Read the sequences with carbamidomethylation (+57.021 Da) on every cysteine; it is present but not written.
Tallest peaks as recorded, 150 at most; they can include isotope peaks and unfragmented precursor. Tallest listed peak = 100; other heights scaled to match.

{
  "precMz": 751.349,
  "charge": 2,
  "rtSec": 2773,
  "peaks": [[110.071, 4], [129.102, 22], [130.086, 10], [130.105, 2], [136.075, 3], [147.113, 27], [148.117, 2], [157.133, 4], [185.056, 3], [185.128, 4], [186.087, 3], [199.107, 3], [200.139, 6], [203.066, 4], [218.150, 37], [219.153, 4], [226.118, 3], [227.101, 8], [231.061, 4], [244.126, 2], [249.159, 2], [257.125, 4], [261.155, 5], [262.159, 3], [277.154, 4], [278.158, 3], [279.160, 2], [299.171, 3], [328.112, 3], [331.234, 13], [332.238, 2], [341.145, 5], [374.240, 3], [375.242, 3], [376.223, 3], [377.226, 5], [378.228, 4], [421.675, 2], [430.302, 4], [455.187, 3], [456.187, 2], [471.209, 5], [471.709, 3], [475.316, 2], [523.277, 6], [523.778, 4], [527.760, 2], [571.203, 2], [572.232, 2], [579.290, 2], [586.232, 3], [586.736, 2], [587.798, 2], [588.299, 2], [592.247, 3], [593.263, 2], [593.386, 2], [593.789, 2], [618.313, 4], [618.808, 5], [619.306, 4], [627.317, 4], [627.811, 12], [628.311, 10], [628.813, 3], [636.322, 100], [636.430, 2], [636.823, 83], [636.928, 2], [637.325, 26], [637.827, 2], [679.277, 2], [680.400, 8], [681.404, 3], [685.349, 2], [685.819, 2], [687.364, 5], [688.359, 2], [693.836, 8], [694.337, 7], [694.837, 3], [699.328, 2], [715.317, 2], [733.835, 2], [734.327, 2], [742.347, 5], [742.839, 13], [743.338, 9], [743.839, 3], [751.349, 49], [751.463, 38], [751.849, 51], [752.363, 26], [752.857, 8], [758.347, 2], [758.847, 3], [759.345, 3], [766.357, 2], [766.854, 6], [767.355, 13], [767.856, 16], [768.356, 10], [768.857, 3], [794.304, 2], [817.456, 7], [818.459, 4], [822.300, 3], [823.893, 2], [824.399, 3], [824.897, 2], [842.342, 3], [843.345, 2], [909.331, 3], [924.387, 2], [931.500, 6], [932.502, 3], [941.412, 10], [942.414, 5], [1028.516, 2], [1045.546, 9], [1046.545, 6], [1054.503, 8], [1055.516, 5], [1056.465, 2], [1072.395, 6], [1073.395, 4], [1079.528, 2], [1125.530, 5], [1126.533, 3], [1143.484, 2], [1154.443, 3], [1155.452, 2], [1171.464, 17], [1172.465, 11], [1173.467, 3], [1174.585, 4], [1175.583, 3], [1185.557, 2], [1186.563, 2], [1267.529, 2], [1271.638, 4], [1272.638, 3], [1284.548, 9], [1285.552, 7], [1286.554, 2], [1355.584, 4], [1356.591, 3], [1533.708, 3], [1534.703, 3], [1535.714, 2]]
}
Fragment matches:
m/z 147.11: y1
m/z 218.15: y2
m/z 331.23: y3
m/z 430.30: y4
m/z 680.40: y6
m/z 817.46: y7
m/z 931.50: y8
m/z 1045.55: y9
m/z 523.28: y9 2+
m/z 1174.59: y10
m/z 587.80: y10 2+
m/z 1271.64: y11
m/z 636.32: y11 2+
m/z 693.84: y12 2+
m/z 231.06: b2
m/z 328.11: b3
m/z 571.20: b5
m/z 822.30: b7
m/z 909.33: b8
m/z 1072.40: b9
m/z 1171.46: b10
m/z 586.23: b10 2+
m/z 1284.55: b11
m/z 1355.58: b12
m/z 129.10: y1-H2O
m/z 130.09: y1-NH3
m/z 200.14: y2-H2O
m/z 1028.52: y9-NH3
m/z 627.32: y11-H2O 2+
m/z 627.81: y11-NH3 2+
m/z 1154.44: b10-NH3
m/z 1267.53: b11-NH3
m/z 203.07: a2
m/z 794.30: a7
m/z 742.35: precursor-H2O 2+
m/z 742.84: precursor-NH3 2+
m/z 751.35: precursor 2+
m/z 157.13: internal IA-CO
m/z 185.13: internal IA
m/z 199.11: internal PE-CO
m/z 227.10: internal PE
m/z 341.15: internal PEN
m/z 376.22: internal YVI
m/z 455.19: internal PENN
m/z 592.25: internal PENNH
m/z 679.28: internal PENNHS
m/z 110.07: immonium H
m/z 136.08: immonium Y
m/z 130.11: y1-H2O isotope
m/z 148.12: y1 isotope
m/z 219.15: y2 isotope
m/z 332.24: y3 isotope
m/z 456.19: internal PENN isotope
m/z 523.78: y9 2+ isotope
m/z 586.74: b10 2+ isotope
m/z 588.30: y10 2+ isotope
m/z 628.31: y11-NH3 2+ isotope
m/z 628.81: y11-NH3 2+ 2nd isotope
m/z 636.82: y11 2+ isotope
m/z 637.33: y11 2+ 2nd isotope
m/z 637.83: y11 2+ 3rd isotope
m/z 681.40: y6 isotope
m/z 694.34: y12 2+ isotope
m/z 694.84: y12 2+ 2nd isotope
m/z 743.34: precursor-NH3 2+ isotope
m/z 743.84: precursor-NH3 2+ 2nd isotope
m/z 751.85: precursor 2+ isotope
m/z 818.46: y7 isotope
m/z 932.50: y8 isotope
m/z 1046.55: y9 isotope
m/z 1073.40: b9 isotope
m/z 1155.45: b10-NH3 isotope
m/z 1172.47: b10 isotope
m/z 1173.47: b10 2nd isotope
m/z 1175.58: y10 isotope
m/z 1272.64: y11 isotope
m/z 1285.55: b11 isotope
m/z 1286.55: b11 2nd isotope
m/z 1356.59: b12 isotope
Peptide: DDPENNHSYVIAK
Reliability: 99%
Mods: none
Molecular formula: C64H96N18O24
Calculated monoisotopic mass: 1500.6845 Da
Intensity explained: 71%
Bond coverage: 12 of 12
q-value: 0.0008
Precursor neutral mass: 1500.683 Da
Residues the ladder does not order: none

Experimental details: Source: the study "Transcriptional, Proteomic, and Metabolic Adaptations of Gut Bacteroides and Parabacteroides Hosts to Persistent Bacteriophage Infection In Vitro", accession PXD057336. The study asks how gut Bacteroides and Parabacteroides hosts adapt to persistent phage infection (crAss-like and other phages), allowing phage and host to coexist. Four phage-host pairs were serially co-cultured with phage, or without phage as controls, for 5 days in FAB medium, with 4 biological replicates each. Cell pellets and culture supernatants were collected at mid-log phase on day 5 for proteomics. Protease used: trypsin. Note that the data were acquired on Orbitrap Exploris 480 with HCD fragmentation.